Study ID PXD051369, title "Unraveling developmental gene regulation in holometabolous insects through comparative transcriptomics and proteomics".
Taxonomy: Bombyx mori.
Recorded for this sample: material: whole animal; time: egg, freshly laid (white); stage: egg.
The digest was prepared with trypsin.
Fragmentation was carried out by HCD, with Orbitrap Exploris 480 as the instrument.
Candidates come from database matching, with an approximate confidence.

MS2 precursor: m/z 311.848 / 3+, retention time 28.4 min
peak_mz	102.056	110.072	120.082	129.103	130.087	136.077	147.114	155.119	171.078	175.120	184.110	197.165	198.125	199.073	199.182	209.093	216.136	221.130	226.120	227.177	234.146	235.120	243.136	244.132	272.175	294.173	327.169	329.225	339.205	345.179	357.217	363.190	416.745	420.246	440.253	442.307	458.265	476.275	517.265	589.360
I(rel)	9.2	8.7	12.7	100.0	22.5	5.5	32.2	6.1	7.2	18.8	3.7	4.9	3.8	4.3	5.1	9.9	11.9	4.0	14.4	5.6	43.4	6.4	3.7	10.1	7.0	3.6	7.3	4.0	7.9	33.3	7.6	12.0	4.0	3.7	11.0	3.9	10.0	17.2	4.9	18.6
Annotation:
immonium E: 102.056
y1-H2O: 129.103
y1-NH3: 130.087
y1: 147.114
b2-H2O: 199.073
int LL-CO: 199.182
y2-H2O: 216.136
int LL: 227.177
y2: 234.146
int LE: 243.136
int DK: 244.132
b3-H2O: 327.169
b3: 345.179
int DKL: 357.217
y3: 363.190
y7^2: 416.745
b4-H2O: 440.253
b4: 458.265
y4: 476.275
y5: 589.360
Plausible peptides:
* TDKLLESK (confident)
Formula: C40H72N10O15
Monoisotopic mass: 932.5179 Da
Share of listed intensity explained: 72%
Cleavages seen: 6 of 7
Measured neutral mass: 932.522 Da